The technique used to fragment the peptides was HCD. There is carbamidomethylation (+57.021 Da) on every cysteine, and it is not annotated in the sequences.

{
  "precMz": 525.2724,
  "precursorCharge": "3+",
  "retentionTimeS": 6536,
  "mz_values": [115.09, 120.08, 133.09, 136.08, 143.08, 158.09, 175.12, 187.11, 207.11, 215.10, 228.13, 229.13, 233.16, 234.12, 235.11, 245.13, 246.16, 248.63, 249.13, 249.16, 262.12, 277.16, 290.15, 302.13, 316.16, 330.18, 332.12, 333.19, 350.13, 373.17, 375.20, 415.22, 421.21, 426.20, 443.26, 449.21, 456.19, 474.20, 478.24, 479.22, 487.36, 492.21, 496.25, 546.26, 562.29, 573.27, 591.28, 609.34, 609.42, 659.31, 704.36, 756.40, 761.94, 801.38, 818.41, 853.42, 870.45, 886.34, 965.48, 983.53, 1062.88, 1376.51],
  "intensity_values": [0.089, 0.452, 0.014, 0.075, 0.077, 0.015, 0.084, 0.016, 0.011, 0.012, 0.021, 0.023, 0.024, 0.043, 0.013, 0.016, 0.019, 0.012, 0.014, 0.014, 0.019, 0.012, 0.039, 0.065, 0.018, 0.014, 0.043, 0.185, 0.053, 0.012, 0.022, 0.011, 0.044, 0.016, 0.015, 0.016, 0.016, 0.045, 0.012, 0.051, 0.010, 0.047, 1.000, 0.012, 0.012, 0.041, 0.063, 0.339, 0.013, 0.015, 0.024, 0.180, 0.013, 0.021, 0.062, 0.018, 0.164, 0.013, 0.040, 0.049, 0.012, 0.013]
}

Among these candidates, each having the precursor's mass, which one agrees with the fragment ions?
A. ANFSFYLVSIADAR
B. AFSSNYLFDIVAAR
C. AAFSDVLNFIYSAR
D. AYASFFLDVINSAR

AAFSDVLNFIYSAR, option C. b and y ions matched: 2 for A, 2 for B, 16 for C and 4 for D.

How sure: very strong
Assigned peaks: a2 115.09 | Imm-F 120.08 | Imm-Y 136.08 | b2 143.08 | y1-NH3 158.09 | y1 175.12 | DV-CO internal 187.11 | FS-CO internal 207.11 | DV internal 215.10 | LN internal 228.13 | y2-NH3 229.13 | NF-CO internal 234.12 | FS internal 235.11 | y2 246.16 | y4 2+ 248.63 | IY-CO internal 249.16 | NF internal 262.12 | IY internal 277.16 | b3 290.15 | SDV internal 302.13 | y3-NH3 316.16 | FSD-H2O internal 332.12 | y3 333.19 | FSD internal 350.13 | LNF internal 375.20 | SDVL internal 415.22 | FSDV internal 449.21 | b5-H2O 474.20 | y4-H2O 478.24 | y4-NH3 479.22 | b5 492.21 | y4 496.25 | b6-H2O 573.27 | b6 591.28 | y5 609.34 | b7 704.36 | y6 756.40 | b8-NH3 801.38 | b8 818.41 | y7-NH3 853.42 | y7 870.45 | b9 965.48 | y8 983.53